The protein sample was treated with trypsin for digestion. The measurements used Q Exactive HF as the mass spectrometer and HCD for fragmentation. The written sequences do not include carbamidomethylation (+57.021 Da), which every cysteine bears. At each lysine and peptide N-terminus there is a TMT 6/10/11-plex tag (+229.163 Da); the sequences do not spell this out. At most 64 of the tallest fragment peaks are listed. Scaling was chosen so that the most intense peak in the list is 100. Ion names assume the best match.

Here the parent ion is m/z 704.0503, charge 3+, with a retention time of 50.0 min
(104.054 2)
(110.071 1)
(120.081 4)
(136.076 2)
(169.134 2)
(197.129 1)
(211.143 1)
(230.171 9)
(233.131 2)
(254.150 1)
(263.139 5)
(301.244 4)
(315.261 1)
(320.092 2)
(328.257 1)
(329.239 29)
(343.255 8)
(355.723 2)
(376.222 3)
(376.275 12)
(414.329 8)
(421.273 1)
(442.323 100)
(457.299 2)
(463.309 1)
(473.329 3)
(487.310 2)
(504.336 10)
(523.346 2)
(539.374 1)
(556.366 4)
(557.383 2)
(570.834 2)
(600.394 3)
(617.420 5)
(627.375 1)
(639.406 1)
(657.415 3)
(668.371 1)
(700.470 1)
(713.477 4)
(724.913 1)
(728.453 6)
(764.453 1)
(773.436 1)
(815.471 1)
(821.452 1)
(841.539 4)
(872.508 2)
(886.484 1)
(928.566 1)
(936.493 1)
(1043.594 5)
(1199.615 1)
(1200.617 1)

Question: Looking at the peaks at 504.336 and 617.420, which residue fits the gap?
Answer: Observed 113.084, residue mass 113.084, matched to leucine or isoleucine (L/I).

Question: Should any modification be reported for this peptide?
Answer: Yes. To be listed: oxidation on M12.

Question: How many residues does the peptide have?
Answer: Length: 15 residues.

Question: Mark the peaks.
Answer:
376.275 → y1 +K
504.336 → y2 +Q
617.420 → y3 +L
764.453 → y4 +M(ox)
457.299 → b2 +NL
556.366 → b3 +V
657.415 → b4 +T
728.453 → b5 +A
841.539 → b6 +L
928.566 → b7 +S
1043.594 → b8 +D
487.310 → y2-NH3
600.394 → y3-NH3
872.508 → y6-CH4SO
639.406 → b4-H2O
320.092 → int(GDM(ox))
104.054 → Imm-M
230.171 → intact tag

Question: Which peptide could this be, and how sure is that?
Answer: NLVTALSDMGDM(ox)LQK (probable, 95%)

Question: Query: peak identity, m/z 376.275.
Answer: m/z 376.275 is identified as y1, representing the last residue (K), charge 1+.

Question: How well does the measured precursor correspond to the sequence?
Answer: Computed m/z 704.0478, giving +3.6 ppm error.